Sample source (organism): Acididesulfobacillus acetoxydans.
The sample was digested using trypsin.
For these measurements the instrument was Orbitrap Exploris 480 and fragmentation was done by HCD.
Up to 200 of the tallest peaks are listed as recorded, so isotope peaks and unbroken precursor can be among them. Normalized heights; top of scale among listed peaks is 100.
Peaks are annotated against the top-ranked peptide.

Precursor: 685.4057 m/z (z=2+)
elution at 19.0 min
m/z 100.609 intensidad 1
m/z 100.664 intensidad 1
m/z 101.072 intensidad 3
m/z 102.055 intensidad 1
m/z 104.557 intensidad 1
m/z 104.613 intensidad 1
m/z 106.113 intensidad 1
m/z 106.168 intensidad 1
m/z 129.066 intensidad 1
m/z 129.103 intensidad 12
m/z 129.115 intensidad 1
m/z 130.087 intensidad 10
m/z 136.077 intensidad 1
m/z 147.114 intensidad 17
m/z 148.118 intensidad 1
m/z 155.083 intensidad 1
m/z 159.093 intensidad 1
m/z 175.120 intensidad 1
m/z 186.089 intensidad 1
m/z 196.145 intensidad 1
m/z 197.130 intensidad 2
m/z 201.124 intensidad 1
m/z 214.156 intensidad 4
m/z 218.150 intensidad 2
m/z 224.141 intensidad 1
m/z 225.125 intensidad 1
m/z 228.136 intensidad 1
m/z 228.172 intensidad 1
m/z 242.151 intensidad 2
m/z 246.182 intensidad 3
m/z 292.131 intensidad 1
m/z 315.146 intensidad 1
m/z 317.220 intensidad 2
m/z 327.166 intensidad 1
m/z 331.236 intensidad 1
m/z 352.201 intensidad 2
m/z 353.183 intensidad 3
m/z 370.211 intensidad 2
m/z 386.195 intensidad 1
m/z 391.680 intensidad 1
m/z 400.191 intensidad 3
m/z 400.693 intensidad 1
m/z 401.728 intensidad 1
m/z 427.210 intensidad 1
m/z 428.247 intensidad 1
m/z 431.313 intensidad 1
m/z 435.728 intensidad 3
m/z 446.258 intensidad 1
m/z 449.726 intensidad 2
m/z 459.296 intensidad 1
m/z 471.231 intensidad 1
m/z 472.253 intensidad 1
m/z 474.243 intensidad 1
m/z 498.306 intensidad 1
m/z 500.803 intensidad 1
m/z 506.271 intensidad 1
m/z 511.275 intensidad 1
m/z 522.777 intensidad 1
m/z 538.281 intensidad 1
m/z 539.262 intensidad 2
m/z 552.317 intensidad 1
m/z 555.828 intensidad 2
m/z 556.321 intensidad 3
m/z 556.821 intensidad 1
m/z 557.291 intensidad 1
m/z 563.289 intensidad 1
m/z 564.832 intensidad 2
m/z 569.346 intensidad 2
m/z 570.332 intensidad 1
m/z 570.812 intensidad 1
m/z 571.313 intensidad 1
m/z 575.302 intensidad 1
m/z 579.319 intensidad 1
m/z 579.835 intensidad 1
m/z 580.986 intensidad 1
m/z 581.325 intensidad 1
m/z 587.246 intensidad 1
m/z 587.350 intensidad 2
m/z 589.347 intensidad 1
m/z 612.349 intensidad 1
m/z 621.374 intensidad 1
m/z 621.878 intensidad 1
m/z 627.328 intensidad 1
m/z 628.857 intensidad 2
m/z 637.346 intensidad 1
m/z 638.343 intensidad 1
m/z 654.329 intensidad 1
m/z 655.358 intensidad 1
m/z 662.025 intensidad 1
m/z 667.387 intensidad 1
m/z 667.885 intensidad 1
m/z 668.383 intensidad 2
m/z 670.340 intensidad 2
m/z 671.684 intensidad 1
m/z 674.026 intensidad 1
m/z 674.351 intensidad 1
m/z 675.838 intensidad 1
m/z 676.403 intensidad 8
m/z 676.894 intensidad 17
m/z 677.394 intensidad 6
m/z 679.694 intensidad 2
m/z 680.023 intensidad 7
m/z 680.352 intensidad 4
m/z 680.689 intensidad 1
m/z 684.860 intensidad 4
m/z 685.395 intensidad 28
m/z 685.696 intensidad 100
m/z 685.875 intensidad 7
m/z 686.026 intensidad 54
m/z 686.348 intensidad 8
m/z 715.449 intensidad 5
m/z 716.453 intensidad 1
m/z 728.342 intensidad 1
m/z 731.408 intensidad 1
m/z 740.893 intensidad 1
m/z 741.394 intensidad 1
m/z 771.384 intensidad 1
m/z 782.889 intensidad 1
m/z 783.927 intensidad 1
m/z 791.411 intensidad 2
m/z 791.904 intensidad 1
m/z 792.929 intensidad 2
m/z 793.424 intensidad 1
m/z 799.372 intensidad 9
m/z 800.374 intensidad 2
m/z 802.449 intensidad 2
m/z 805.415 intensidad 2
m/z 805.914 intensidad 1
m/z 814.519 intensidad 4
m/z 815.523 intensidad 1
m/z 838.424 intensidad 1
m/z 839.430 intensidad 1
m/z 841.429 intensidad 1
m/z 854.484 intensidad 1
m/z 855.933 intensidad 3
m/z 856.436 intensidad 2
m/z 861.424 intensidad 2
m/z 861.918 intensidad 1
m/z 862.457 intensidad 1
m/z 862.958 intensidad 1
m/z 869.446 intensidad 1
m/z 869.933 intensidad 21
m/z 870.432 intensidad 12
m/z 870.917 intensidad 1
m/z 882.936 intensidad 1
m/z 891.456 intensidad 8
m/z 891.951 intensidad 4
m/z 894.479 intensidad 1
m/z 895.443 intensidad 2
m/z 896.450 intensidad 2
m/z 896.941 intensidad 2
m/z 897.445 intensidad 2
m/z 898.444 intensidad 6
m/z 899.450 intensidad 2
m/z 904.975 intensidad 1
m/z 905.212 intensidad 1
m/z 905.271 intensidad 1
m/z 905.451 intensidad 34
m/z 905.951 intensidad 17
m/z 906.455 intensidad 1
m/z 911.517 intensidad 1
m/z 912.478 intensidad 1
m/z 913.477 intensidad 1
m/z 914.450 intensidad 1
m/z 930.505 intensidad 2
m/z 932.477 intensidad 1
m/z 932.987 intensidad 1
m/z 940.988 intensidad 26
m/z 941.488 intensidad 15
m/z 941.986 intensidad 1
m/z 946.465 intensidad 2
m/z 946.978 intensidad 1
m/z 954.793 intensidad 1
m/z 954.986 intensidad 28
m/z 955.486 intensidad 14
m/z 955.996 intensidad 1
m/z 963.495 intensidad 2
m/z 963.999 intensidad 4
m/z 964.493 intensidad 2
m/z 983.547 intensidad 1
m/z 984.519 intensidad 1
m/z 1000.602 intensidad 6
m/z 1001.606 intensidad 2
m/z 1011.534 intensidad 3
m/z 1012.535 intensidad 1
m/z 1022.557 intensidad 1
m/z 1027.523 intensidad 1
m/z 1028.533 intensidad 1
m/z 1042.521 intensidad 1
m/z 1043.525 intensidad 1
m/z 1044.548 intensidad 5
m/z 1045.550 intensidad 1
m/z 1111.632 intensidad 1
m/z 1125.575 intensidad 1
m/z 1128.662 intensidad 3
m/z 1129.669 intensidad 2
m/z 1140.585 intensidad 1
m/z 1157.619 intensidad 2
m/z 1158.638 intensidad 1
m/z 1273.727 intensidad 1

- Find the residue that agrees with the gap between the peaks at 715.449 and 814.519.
  The match is valine (V): gap 99.070, residue mass 99.068.

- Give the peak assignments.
  147.114 y1 +K; 218.150 y2 +A; 331.236 y3 +L; 459.296 y4 +Q; 587.350 y5 +Q; 715.449 y6 +K; 814.519 y7 +V; 1000.602 y8 +W; 500.803 y8^2; 1128.662 y9 +Q; 564.832 y9^2; 621.374 y10^2 +L; 242.151 b2 +QL; 370.211 b3 +Q; 655.358 b5 +WV; 911.517 b7 +KQ; 612.349 b10^2 +QLA; 129.103 y1-H2O; 130.087 y1-NH3; 201.124 y2-NH3; 570.332 y5-NH3; 1111.632 y9-NH3; 556.321 y9-NH3^2; 224.141 b2-H2O; 225.125 b2-NH3; 352.201 b3-H2O; 353.183 b3-NH3; 538.281 b4-H2O; 539.262 b4-NH3; 637.346 b5-H2O; 894.479 b7-NH3; 1022.557 b8-NH3; 101.072 a1; 214.156 a2; 676.403 prec-H2O^2; 676.894 prec-NH3^2; 498.306 internal KQQL; 159.093 Imm-W; 148.118 y1+i; 556.821 y9-NH3^2+i; 621.878 y10^2+i; 677.394 prec-NH3^2+i; 716.453 y6+i; 815.523 y7+i; 1001.606 y8+i; 1129.669 y9+i

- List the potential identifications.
    QLQWVKQQLAK	confident